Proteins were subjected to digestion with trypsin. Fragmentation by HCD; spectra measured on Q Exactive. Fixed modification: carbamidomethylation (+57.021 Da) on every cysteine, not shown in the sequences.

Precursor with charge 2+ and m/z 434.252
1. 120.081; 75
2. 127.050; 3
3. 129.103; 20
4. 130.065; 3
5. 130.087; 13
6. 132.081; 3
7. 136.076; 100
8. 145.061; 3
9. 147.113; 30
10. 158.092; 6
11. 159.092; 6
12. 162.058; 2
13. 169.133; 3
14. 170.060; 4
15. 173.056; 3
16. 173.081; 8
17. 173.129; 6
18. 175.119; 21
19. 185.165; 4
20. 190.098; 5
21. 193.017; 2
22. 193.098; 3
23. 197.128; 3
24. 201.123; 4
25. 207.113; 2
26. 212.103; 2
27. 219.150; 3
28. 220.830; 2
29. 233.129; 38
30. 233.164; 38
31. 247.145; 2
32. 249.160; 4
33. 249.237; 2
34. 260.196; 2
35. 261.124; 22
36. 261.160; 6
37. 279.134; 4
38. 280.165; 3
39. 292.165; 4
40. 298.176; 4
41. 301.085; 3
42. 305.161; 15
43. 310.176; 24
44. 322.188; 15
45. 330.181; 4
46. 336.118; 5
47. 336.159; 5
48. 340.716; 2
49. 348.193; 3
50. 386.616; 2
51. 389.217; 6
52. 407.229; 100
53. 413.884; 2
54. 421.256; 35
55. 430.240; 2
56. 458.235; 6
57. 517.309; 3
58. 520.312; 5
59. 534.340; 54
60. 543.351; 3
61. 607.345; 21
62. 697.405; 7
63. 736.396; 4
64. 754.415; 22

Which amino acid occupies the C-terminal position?
Lysine, K.

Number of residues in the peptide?
A total of 7 residues.

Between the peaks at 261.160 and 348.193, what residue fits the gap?
The distance between the peaks is 87.033, which fits the residue mass of serine (S), 87.032.

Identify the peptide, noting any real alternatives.
IFSLPYK (0.99)

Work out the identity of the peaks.
m/z 147.113: y1
m/z 310.176: y2
m/z 407.229: y3
m/z 520.312: y4
m/z 607.345: y5
m/z 754.415: y6
m/z 261.160: b2
m/z 348.193: b3
m/z 129.103: y1-18
m/z 130.087: y1-17
m/z 292.165: y2-18
m/z 389.217: y3-18
m/z 736.396: y6-18
m/z 330.181: b3-18
m/z 233.164: a2
m/z 173.129: int SL-28
m/z 201.123: int SL
m/z 233.129: int PY-28
m/z 261.124: int PY
m/z 280.165: int SLP-18
m/z 298.176: int SLP
m/z 120.081: F immonium
m/z 136.076: Y immonium

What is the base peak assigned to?
m/z 407.229 represents y3, namely the last 3 residues (PYK), charge 1+.

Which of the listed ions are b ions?
b2 and b3.